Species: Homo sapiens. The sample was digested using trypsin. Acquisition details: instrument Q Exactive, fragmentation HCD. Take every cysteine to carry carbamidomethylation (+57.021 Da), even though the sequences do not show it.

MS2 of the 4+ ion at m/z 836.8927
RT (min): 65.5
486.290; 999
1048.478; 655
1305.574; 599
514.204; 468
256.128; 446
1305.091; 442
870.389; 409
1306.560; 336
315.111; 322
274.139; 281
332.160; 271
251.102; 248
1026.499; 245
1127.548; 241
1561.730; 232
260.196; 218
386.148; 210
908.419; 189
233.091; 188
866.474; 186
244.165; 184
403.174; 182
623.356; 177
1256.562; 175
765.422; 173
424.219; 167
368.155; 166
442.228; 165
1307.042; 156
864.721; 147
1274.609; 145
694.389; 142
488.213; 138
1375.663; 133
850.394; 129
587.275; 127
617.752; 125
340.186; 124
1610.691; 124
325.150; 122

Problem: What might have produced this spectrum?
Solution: YSVSSVLPGCAQPWNHGETFTCTAAHPELK (prob. 99%)

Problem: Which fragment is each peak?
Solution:
* 486.290 = y(4)
* 1048.478 = y(18)++
* 514.204 = internal PGCAQ
* 256.128 = internal SVS-H2O
* 1305.091 = y(23)++
* 870.389 = y(23)+++
* 315.111 = internal PGC
* 274.139 = internal SVS
* 332.160 = b(3)-H2O
* 251.102 = b(2)
* 1026.499 = y(9)
* 1127.548 = y(10)
* 1561.730 = y(14)
* 260.196 = y(2)
* 386.148 = internal PGCA
* 233.091 = b(2)-H2O
* 866.474 = y(8)
* 623.356 = y(5)
* 1256.562 = y(22)++
* 765.422 = y(7)
* 1274.609 = y(11)
* 694.389 = y(6)
* 1375.663 = y(12)
* 340.186 = internal PEL

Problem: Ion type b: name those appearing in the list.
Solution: b2.

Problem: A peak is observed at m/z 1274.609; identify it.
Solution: That peak, m/z 1274.609, is y(11): the last 11 residues (FTCTAAHPELK), charge 1+.

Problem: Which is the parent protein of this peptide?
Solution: Immunoglobulin alpha-2 heavy chain (P0DOX2), residues 285 to 314 (not unique: other genes encoding it, 1).